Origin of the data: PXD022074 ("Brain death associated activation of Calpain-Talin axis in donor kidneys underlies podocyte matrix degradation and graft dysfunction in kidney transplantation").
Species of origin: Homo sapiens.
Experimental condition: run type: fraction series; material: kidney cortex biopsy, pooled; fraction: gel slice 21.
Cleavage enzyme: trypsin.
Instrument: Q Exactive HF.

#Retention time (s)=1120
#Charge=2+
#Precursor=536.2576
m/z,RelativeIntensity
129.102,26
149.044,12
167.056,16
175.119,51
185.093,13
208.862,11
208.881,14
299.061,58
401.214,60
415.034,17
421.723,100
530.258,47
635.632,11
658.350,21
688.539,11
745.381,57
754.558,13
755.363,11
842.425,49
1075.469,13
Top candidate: GGDPSKEPER (high)
Modifications: none
Monoisotopic mass: 1070.4993 Da
Bond coverage: 6 of 9
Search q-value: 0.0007
Taxon: Homo sapiens
Neutral mass: 1070.501 Da
Marked peaks:
175.119 y1
185.093 int. PS
401.214 y3
421.723 y7^2+
530.258 y4
658.350 y5
745.381 y6
842.425 y7